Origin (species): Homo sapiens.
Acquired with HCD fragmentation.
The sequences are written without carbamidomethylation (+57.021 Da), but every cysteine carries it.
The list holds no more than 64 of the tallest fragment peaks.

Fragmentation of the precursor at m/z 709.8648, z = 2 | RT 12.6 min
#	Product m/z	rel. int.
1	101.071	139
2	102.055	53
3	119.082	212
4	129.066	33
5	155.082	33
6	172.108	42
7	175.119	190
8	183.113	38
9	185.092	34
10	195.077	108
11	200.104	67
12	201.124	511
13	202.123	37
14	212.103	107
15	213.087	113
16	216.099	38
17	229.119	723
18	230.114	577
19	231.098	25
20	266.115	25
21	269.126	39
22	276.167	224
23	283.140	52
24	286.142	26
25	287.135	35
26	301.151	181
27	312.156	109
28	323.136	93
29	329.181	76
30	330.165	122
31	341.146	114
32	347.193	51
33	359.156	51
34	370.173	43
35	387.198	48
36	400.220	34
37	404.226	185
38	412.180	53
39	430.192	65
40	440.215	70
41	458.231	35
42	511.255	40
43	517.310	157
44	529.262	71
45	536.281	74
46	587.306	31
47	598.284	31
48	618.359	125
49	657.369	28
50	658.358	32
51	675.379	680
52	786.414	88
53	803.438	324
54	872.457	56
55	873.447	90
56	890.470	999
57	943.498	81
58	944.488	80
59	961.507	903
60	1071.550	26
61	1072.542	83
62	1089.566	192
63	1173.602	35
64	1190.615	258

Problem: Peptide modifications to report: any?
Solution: None.

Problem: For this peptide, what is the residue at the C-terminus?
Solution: Residue: arginine (R).

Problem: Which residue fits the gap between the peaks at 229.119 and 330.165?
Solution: They sit 101.046 apart, and that matches threonine (T) (residue mass 101.048).

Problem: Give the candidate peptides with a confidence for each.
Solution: VETQASQGTLQTR (prob. 0.99)

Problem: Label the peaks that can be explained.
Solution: 890.470 y8 | 961.507 y9 | 229.119 b2 | 675.379 y6 | 230.114 internal TQ | 201.124 a2 | 803.438 y7 | 1190.615 y11 | 276.167 y2 | 1089.566 y10 | 175.119 y1 | 404.226 y3 | 301.151 internal TQA | 517.310 y4 | 101.071 imm. Q | 618.359 y5 | 330.165 b3 | 341.146 internal ETQ-18 | 213.087 internal ET-18 | 312.156 b3-18 | 212.103 internal TQ-18 | 873.447 y8-17 | 786.414 y7-17 | 1072.542 y10-17 | 943.498 y9-18 | 944.488 y9-17 | 536.281 y10-18(2+) | 529.262 b5 | 440.215 b4-18 | 200.104 internal QA | 430.192 internal ETQA | 872.457 y8-18 | 102.055 imm. E | 283.140 internal TQA-18 | 359.156 internal ETQ | 387.198 y3-17 | 172.108 internal QA-28 | 511.255 b5-18 | 269.126 internal QAS-18 | 216.099 internal SQ | 287.135 internal QAS | 400.220 internal QGTL | 658.358 y6-17 | 598.284 b6-18 | 657.369 y6-18 | 1071.550 y10-18 | 231.098 internal ET

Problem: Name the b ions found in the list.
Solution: b2, b3 and b5.

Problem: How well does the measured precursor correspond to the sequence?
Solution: The calculated m/z equals 709.8653; accordingly, the error equals -0.8 ppm.

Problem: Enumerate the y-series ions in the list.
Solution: y1, y2, y3, y4, y5, y6, y7, y8, y9, y10 and y11.

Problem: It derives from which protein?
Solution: DNA-dependent protein kinase catalytic subunit (PRKDC, P78527), residues 2607 to 2619.